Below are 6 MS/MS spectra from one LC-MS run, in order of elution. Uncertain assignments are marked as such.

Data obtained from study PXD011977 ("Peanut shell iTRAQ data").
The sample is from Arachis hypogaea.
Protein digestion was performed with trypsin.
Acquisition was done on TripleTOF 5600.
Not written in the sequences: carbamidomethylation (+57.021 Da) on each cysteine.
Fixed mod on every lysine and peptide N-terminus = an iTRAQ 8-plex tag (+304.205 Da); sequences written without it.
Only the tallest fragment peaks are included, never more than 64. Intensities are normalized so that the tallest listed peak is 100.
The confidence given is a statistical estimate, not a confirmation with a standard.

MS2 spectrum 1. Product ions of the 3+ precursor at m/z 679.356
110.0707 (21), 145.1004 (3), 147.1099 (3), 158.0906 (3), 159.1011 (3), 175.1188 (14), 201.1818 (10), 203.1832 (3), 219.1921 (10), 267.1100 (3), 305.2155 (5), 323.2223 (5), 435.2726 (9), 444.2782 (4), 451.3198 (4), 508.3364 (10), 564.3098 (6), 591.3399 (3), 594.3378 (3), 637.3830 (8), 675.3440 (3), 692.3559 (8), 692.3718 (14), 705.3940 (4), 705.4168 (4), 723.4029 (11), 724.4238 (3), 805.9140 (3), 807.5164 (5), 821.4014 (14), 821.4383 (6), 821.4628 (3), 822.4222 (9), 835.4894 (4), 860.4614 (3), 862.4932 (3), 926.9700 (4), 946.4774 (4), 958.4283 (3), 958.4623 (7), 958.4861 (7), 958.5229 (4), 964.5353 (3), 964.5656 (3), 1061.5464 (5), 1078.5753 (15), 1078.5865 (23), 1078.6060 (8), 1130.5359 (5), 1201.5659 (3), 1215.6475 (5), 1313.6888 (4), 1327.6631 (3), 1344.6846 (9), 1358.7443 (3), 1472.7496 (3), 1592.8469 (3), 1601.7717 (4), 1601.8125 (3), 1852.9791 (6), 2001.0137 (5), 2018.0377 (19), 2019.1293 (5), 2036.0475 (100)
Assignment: RFNLAGN[Deamidated]HEQEFLR
Confidence in the match: 80%
Other candidates: RFN[Deamidated]LAGNHEQEFLR (confidence 15%)
Annotation (best match):
110.0707 21 Imm-H
145.1004 3 unassigned
147.1099 3 unassigned
158.0906 3 y1-NH3
159.1011 3 unassigned
175.1188 14 y1
201.1818 10 unassigned
203.1832 3 unassigned
219.1921 10 unassigned
267.1100 3 unassigned
305.2155 5 unassigned
323.2223 5 unassigned
435.2726 9 y3
444.2782 4 unassigned
451.3198 4 unassigned
508.3364 10 unassigned
564.3098 6 y4
591.3399 3 unassigned
594.3378 3 unassigned
637.3830 8 unassigned
675.3440 3 y5-NH3
692.3559 8 unassigned
692.3718 14 y5
705.3940 4 b3-NH3
705.4168 4 unassigned
723.4029 11 unassigned
724.4238 3 unassigned
805.9140 3 unassigned
807.5164 5 unassigned
821.4014 14 y6
821.4383 6 unassigned
821.4628 3 unassigned
822.4222 9 unassigned
835.4894 4 unassigned
860.4614 3 unassigned
862.4932 3 unassigned
926.9700 4 unassigned
946.4774 4 unassigned
958.4283 3 unassigned
958.4623 7 y7
958.4861 7 unassigned
958.5229 4 unassigned
964.5353 3 unassigned
964.5656 3 unassigned
1061.5464 5 unassigned
1078.5753 15 unassigned
1078.5865 23 b7
1078.6060 8 unassigned
1130.5359 5 y9
1201.5659 3 y10
1215.6475 5 b8
1313.6888 4 unassigned
1327.6631 3 b9-NH3
1344.6846 9 b9
1358.7443 3 unassigned
1472.7496 3 b10
1592.8469 3 unassigned
1601.7717 4 unassigned
1601.8125 3 b11
1852.9791 6 unassigned
2001.0137 5 unassigned
2018.0377 19 unassigned
2019.1293 5 unassigned
2036.0475 100 precursor

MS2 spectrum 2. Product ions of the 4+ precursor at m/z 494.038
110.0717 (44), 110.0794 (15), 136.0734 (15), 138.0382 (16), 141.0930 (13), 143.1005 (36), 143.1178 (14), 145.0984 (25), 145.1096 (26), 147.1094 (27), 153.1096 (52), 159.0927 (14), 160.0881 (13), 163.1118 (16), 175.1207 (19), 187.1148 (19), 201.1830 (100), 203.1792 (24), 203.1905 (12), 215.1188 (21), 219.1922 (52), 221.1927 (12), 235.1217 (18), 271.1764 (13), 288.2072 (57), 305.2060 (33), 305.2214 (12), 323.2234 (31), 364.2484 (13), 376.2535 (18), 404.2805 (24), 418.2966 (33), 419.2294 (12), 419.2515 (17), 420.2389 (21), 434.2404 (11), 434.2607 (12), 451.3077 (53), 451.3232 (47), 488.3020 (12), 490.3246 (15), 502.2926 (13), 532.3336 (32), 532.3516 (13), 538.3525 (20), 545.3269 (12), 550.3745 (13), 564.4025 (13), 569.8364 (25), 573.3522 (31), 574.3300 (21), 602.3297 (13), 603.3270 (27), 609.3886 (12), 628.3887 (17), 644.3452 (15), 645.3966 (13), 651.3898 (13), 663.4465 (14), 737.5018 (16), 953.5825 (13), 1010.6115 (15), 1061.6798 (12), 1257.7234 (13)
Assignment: KTDGQFIAVDLR as its M+2 isotope
Confidence in the match: 65%
Other candidates: none
Annotation:
110.0717 44 unassigned
110.0794 15 unassigned
136.0734 15 unassigned
138.0382 16 unassigned
141.0930 13 unassigned
143.1005 36 unassigned
143.1178 14 unassigned
145.0984 25 unassigned
145.1096 26 unassigned
147.1094 27 unassigned
153.1096 52 unassigned
159.0927 14 unassigned
160.0881 13 unassigned
163.1118 16 unassigned
175.1207 19 y1
187.1148 19 unassigned
201.1830 100 unassigned
203.1792 24 unassigned
203.1905 12 unassigned
215.1188 21 unassigned
219.1922 52 unassigned
221.1927 12 unassigned
235.1217 18 unassigned
271.1764 13 y2-NH3
288.2072 57 y2
305.2060 33 unassigned
305.2214 12 unassigned
323.2234 31 unassigned
364.2484 13 unassigned
376.2535 18 unassigned
404.2805 24 unassigned
418.2966 33 unassigned
419.2294 12 unassigned
419.2515 17 unassigned
420.2389 21 unassigned
434.2404 11 unassigned
434.2607 12 unassigned
451.3077 53 unassigned
451.3232 47 unassigned
488.3020 12 unassigned
490.3246 15 unassigned
502.2926 13 y4
532.3336 32 unassigned
532.3516 13 unassigned
538.3525 20 unassigned
545.3269 12 unassigned
550.3745 13 unassigned
564.4025 13 unassigned
569.8364 25 b5²⁺
573.3522 31 unassigned
574.3300 21 unassigned
602.3297 13 unassigned
603.3270 27 unassigned
609.3886 12 unassigned
628.3887 17 unassigned
644.3452 15 unassigned
645.3966 13 unassigned
651.3898 13 unassigned
663.4465 14 unassigned
737.5018 16 b1
953.5825 13 b3
1010.6115 15 b4
1061.6798 12 unassigned
1257.7234 13 unassigned

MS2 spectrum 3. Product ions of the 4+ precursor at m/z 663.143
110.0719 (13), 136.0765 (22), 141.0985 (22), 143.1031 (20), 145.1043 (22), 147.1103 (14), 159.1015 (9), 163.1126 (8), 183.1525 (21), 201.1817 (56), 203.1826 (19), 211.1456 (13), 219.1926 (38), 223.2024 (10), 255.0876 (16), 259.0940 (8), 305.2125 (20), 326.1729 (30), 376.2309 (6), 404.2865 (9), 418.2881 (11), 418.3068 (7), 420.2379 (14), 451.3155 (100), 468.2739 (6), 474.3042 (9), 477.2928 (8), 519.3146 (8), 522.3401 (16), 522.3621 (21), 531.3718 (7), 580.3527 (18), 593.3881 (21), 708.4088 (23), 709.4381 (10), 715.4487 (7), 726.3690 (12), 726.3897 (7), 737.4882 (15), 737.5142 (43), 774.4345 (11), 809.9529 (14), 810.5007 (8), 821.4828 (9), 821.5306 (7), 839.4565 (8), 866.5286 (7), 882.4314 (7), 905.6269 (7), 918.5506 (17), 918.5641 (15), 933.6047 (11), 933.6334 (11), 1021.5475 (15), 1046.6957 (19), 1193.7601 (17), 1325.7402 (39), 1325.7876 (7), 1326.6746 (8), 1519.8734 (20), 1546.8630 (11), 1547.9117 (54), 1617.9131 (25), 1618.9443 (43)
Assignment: KPVIFAD[Dehydrated]GEALPLDAAK
Confidence in the match: 75%
Other candidates: KPVIFADGE[Dehydrated]ALPLDAAK (confidence 10%)
Annotation (best match):
110.0719 13 unassigned
136.0765 22 unassigned
141.0985 22 unassigned
143.1031 20 unassigned
145.1043 22 unassigned
147.1103 14 unassigned
159.1015 9 unassigned
163.1126 8 unassigned
183.1525 21 unassigned
201.1817 56 unassigned
203.1826 19 unassigned
211.1456 13 unassigned
219.1926 38 unassigned
223.2024 10 unassigned
255.0876 16 unassigned
259.0940 8 unassigned
305.2125 20 whole tag
326.1729 30 int. PLD
376.2309 6 unassigned
404.2865 9 unassigned
418.2881 11 unassigned
418.3068 7 unassigned
420.2379 14 unassigned
451.3155 100 y1
468.2739 6 unassigned
474.3042 9 unassigned
477.2928 8 unassigned
519.3146 8 unassigned
522.3401 16 unassigned
522.3621 21 y2
531.3718 7 unassigned
580.3527 18 unassigned
593.3881 21 y3
708.4088 23 y4
709.4381 10 unassigned
715.4487 7 unassigned
726.3690 12 unassigned
726.3897 7 unassigned
737.4882 15 unassigned
737.5142 43 b1
774.4345 11 unassigned
809.9529 14 unassigned
810.5007 8 unassigned
821.4828 9 unassigned
821.5306 7 unassigned
839.4565 8 unassigned
866.5286 7 b11²⁺
882.4314 7 unassigned
905.6269 7 a3
918.5506 17 y6
918.5641 15 unassigned
933.6047 11 unassigned
933.6334 11 b3
1021.5475 15 unassigned
1046.6957 19 unassigned
1193.7601 17 unassigned
1325.7402 39 unassigned
1325.7876 7 unassigned
1326.6746 8 unassigned
1519.8734 20 unassigned
1546.8630 11 unassigned
1547.9117 54 b9
1617.9131 25 unassigned
1618.9443 43 b10

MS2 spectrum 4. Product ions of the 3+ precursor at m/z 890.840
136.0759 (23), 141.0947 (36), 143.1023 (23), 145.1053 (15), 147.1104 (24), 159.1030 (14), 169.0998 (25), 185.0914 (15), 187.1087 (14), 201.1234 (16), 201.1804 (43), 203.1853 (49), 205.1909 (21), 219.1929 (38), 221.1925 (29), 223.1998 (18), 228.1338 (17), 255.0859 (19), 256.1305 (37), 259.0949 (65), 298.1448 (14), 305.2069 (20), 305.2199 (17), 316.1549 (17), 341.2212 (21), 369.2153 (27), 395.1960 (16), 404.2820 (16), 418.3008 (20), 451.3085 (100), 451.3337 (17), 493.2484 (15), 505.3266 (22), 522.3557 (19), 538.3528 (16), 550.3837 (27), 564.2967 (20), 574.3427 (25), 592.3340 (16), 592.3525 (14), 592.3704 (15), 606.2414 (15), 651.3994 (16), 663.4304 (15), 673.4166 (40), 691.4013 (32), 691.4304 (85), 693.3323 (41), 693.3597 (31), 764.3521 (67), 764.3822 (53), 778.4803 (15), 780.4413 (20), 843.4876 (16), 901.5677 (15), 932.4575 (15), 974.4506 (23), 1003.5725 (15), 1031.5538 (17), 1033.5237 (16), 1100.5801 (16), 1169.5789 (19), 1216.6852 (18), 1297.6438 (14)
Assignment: SISVPIN[Deamidated]SIISPSYEEVVK
Confidence in the match: 55%
Other candidates: SISVPINSIISPSYEEVVK as its M+1 isotope (confidence 15%)
Annotation (best match):
136.0759 23 Imm-Y
141.0947 36 unassigned
143.1023 23 unassigned
145.1053 15 unassigned
147.1104 24 unassigned
159.1030 14 unassigned
169.0998 25 unassigned
185.0914 15 unassigned
187.1087 14 unassigned
201.1234 16 unassigned
201.1804 43 unassigned
203.1853 49 unassigned
205.1909 21 unassigned
219.1929 38 unassigned
221.1925 29 unassigned
223.1998 18 unassigned
228.1338 17 unassigned
255.0859 19 unassigned
256.1305 37 unassigned
259.0949 65 unassigned
298.1448 14 unassigned
305.2069 20 unassigned
305.2199 17 unassigned
316.1549 17 unassigned
341.2212 21 unassigned
369.2153 27 unassigned
395.1960 16 unassigned
404.2820 16 unassigned
418.3008 20 unassigned
451.3085 100 unassigned
451.3337 17 unassigned
493.2484 15 unassigned
505.3266 22 b2
522.3557 19 unassigned
538.3528 16 unassigned
550.3837 27 y2
564.2967 20 unassigned
574.3427 25 b3-H2O
592.3340 16 unassigned
592.3525 14 b3
592.3704 15 unassigned
606.2414 15 unassigned
651.3994 16 unassigned
663.4304 15 a4
673.4166 40 b4-H2O
691.4013 32 unassigned
691.4304 85 b4
693.3323 41 unassigned
693.3597 31 unassigned
764.3521 67 unassigned
764.3822 53 unassigned
778.4803 15 unassigned
780.4413 20 unassigned
843.4876 16 unassigned
901.5677 15 b6
932.4575 15 unassigned
974.4506 23 unassigned
1003.5725 15 unassigned
1031.5538 17 y16-NH3²⁺
1033.5237 16 unassigned
1100.5801 16 unassigned
1169.5789 19 unassigned
1216.6852 18 b9
1297.6438 14 unassigned

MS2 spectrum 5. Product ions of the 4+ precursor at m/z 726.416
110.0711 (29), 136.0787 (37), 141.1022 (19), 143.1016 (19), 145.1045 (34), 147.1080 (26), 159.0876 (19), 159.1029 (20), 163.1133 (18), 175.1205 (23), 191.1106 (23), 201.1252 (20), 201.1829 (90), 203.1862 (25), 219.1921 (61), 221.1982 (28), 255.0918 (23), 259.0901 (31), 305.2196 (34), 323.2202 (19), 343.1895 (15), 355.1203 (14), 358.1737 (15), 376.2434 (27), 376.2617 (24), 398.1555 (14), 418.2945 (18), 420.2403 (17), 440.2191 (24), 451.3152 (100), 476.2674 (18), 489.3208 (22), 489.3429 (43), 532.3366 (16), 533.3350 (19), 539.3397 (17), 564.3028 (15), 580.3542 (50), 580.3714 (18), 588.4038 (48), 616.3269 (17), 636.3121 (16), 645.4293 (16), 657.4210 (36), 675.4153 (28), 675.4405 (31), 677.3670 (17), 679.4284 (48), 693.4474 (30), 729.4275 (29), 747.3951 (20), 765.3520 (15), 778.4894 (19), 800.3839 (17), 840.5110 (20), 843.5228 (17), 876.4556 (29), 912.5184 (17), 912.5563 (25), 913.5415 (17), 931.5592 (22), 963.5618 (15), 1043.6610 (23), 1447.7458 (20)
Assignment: ALVAP[Oxidation]ASLIAQNAGIEGEVVVEK
Confidence in the match: 25%
Other candidates: none
Annotation:
110.0711 29 unassigned
136.0787 37 unassigned
141.1022 19 unassigned
143.1016 19 unassigned
145.1045 34 unassigned
147.1080 26 unassigned
159.0876 19 unassigned
159.1029 20 unassigned
163.1133 18 unassigned
175.1205 23 unassigned
191.1106 23 unassigned
201.1252 20 unassigned
201.1829 90 unassigned
203.1862 25 unassigned
219.1921 61 unassigned
221.1982 28 unassigned
255.0918 23 unassigned
259.0901 31 unassigned
305.2196 34 unassigned
323.2202 19 unassigned
343.1895 15 unassigned
355.1203 14 unassigned
358.1737 15 unassigned
376.2434 27 b1
376.2617 24 unassigned
398.1555 14 unassigned
418.2945 18 unassigned
420.2403 17 unassigned
440.2191 24 unassigned
451.3152 100 y1
476.2674 18 unassigned
489.3208 22 unassigned
489.3429 43 b2
532.3366 16 unassigned
533.3350 19 unassigned
539.3397 17 unassigned
564.3028 15 unassigned
580.3542 50 y2
580.3714 18 unassigned
588.4038 48 b3
616.3269 17 unassigned
636.3121 16 unassigned
645.4293 16 unassigned
657.4210 36 unassigned
675.4153 28 unassigned
675.4405 31 unassigned
677.3670 17 unassigned
679.4284 48 y3
693.4474 30 unassigned
729.4275 29 unassigned
747.3951 20 unassigned
765.3520 15 unassigned
778.4894 19 y4
800.3839 17 unassigned
840.5110 20 unassigned
843.5228 17 b6
876.4556 29 unassigned
912.5184 17 unassigned
912.5563 25 b7-H2O
913.5415 17 unassigned
931.5592 22 unassigned
963.5618 15 unassigned
1043.6610 23 b8
1447.7458 20 unassigned

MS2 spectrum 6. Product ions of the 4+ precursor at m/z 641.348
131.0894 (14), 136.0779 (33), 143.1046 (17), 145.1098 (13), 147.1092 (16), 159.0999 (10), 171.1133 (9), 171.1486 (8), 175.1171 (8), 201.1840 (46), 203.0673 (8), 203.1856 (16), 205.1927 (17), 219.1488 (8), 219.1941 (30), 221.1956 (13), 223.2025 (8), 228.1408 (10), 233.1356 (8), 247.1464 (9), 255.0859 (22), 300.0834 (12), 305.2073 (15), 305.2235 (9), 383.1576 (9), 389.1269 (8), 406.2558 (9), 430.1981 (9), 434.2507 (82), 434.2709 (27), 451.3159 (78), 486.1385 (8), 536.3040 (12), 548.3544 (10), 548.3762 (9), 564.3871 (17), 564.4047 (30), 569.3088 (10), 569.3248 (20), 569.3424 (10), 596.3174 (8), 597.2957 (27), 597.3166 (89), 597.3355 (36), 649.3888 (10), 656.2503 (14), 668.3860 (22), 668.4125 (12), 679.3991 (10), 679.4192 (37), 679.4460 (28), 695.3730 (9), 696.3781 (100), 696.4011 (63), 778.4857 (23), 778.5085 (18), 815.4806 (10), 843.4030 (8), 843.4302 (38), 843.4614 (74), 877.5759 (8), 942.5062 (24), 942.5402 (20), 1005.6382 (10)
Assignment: EYVFVAN[Deamidated]SDNLGAVVDLK
Confidence in the match: 45%
Other candidates: EYVFVANSDN[Deamidated]LGAVVDLK (confidence 35%); EYVFVANSDNLGAVVDLK as its M+1 isotope (confidence 15%)
Annotation (best match):
131.0894 14 unassigned
136.0779 33 Imm-Y
143.1046 17 unassigned
145.1098 13 unassigned
147.1092 16 unassigned
159.0999 10 unassigned
171.1133 9 int. VA
171.1486 8 unassigned
175.1171 8 unassigned
201.1840 46 unassigned
203.0673 8 int. N[Deamidated]S
203.1856 16 unassigned
205.1927 17 unassigned
219.1488 8 int. VF-CO
219.1941 30 unassigned
221.1956 13 unassigned
223.2025 8 unassigned
228.1408 10 unassigned
233.1356 8 unassigned
247.1464 9 int. VF
255.0859 22 unassigned
300.0834 12 unassigned
305.2073 15 unassigned
305.2235 9 unassigned
383.1576 9 unassigned
389.1269 8 unassigned
406.2558 9 a1
430.1981 9 int. SDNL
434.2507 82 b1
434.2709 27 unassigned
451.3159 78 y1
486.1385 8 unassigned
536.3040 12 unassigned
548.3544 10 unassigned
548.3762 9 unassigned
564.3871 17 unassigned
564.4047 30 y2
569.3088 10 unassigned
569.3248 20 a2
569.3424 10 unassigned
596.3174 8 unassigned
597.2957 27 unassigned
597.3166 89 b2
597.3355 36 unassigned
649.3888 10 unassigned
656.2503 14 unassigned
668.3860 22 a3
668.4125 12 unassigned
679.3991 10 unassigned
679.4192 37 y3
679.4460 28 unassigned
695.3730 9 unassigned
696.3781 100 b3
696.4011 63 unassigned
778.4857 23 unassigned
778.5085 18 y4
815.4806 10 unassigned
843.4030 8 unassigned
843.4302 38 unassigned
843.4614 74 b4
877.5759 8 y5
942.5062 24 unassigned
942.5402 20 b5
1005.6382 10 y7